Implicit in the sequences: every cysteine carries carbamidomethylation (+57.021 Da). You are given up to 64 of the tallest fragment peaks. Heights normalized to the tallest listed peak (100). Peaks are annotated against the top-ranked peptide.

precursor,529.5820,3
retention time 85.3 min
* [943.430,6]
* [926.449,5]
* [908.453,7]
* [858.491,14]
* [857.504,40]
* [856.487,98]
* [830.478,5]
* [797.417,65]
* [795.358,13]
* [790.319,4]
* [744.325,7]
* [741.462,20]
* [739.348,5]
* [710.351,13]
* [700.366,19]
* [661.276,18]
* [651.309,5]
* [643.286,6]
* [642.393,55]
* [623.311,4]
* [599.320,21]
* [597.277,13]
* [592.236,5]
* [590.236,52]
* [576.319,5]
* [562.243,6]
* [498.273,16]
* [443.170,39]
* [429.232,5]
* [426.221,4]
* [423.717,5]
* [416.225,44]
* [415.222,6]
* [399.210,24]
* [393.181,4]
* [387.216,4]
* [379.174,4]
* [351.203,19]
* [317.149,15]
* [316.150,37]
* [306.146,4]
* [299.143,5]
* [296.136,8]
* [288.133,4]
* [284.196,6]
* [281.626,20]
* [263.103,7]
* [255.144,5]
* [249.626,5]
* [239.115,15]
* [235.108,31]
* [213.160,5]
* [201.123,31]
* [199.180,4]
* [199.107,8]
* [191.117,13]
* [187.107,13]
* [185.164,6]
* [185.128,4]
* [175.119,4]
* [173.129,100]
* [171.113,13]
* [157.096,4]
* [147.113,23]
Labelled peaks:
y7 797.42
b5 590.24
b4 443.17
y7^2 399.21
y1 147.11
y5 599.32
y3 351.20
y6 700.37
b6 661.28
y4 498.27
b2 239.12
b6-CH4SO 597.28
b3 296.14
y8-H2O 908.45
a5 562.24
y8 926.45
internal-PTTFGF 651.31
b7 790.32
internal-TFG 306.15
internal-TFG-H2O 288.13
b4-CH4SO 379.17
Call: THGM(ox)FAEPTTFGFK (confidence 99%)
Formula: C73H103N17O21S
Bonds covered: 11 of 13
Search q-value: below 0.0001
Observed mass: 1585.724 Da
Order taken from the database: T1-H2, G12-F13

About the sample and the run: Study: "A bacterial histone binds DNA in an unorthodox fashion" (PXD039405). Whole cell extracts or sucrose-gradient fractions digested with LysC/trypsin (iST PreOmics kit); nano-LC C18 with DMSO/formic acid gradients; data-dependent positive mode on Q Exactive (HCD) or LTQ Orbitrap Velos (CID); MaxQuant label-free quantification. The peptides come from proteins digested with trypsin. Precursor fragmentation: HCD.